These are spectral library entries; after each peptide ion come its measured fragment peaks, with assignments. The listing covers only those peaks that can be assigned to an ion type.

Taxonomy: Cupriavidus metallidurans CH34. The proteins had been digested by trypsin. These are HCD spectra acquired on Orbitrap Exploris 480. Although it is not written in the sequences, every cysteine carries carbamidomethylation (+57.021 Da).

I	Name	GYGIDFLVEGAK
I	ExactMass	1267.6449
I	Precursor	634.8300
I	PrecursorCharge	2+
mass;Relative (%);label
136.0755;72;Y immonium
143.1178;44;internal-GI-CO
147.1130;13;y1
171.1124;10;internal-GI
193.0969;100;a2
201.1237;7;y2-NH3
218.1485;5;y2
221.0919;34;b2
229.1172;6;internal-ID
261.1589;9;internal-FL
263.1019;10;internal-DF
275.1703;18;y3
278.1132;31;b3
286.1394;14;internal-GID
376.1858;16;internal-IDF
386.2021;8;y4-H2O
404.2141;23;y4
433.2104;7;internal-GIDF
475.2545;4;internal-DFLV
503.2801;21;y5
616.3641;15;y6
763.4373;16;y7
878.4609;49;y8
991.5381;5;y9
1048.5629;29;y10
//
Match confidence: 99%

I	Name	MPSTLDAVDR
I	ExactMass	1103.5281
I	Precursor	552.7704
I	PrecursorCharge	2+
mass;Relative (%);label
158.0927;21;y1-NH3
175.1188;100;y1
316.1294;19;b3
460.2516;43;y4
487.2502;17;y9²⁺
575.2806;42;y5
688.3688;28;y6
789.4219;52;y7
876.4432;79;y8
973.4955;36;y9
//
Match confidence: 99%

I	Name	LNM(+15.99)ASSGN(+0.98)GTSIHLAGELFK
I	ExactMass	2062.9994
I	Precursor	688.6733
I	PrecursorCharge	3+
mass;Relative (%);label
191.0861;17;internal-M(+15.99)A-CO
215.1382;16;internal-EL-CO
219.0801;17;internal-M(+15.99)A
228.1342;29;b2
242.1504;14;internal-LAG
243.1332;14;internal-EL
294.1819;40;y2
338.1809;100;internal-SIH
358.1430;21;b3-NH3
407.2657;16;y3
457.7632;21;y8²⁺
593.3297;23;y5
636.8496;28;y12²⁺
664.3694;45;y6
722.8766;27;y14²⁺
766.3918;32;y15²⁺
777.4561;41;y7
809.9055;19;y16²⁺
845.4293;17;y17²⁺
914.5092;57;y8
//
Match confidence: 95%